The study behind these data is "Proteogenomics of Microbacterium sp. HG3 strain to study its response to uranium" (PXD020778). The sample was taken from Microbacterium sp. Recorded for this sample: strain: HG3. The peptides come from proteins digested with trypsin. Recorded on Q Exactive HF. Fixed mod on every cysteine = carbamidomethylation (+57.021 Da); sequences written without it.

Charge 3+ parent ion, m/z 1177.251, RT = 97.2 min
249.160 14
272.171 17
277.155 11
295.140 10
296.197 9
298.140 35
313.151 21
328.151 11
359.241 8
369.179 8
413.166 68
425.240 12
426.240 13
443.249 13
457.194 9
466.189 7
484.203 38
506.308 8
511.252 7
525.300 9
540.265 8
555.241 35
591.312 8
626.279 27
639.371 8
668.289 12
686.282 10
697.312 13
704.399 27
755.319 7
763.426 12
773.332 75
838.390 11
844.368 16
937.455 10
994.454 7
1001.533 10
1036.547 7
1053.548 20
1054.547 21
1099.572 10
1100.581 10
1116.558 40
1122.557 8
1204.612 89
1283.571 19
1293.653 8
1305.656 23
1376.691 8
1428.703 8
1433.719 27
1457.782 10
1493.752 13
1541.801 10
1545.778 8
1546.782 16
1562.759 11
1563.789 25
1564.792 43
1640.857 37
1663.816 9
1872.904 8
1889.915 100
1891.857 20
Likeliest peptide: YLGEKLPEADPSQLVPETEGATPSQEAWFALR (prob. 0.99)
Elemental formula: C159H241N39O52; Matched intensity: 50%; Backbone bonds with an ion: 16 of 31; Observed mass: 3528.731 Da; Order taken from the database: Y1-L2, G3-K5, P7-A9, P11-Q13, L14-V15, P16-E17, P23-E26, A27-W28, A30-R32
What each peak is: y17 = 1889.92, y10 = 1204.61, internal PEAD = 413.17, b10 = 1116.56, b15 = 1640.86, internal PEA = 298.14, y13 = 1433.72, b6 = 704.40, y11 = 1305.66, internal PSQ = 313.15, a2 = 249.16, y6 = 763.43, y14 = 1562.76, internal PET = 328.15, b2 = 277.16, b9 = 1001.53, internal PSQ-H2O = 295.14, internal PETE = 457.19, y15 = 1663.82, internal PSQLV = 525.30, b13 = 1428.70, y4 = 506.31, b5 = 591.31, y3 = 359.24, y12 = 1376.69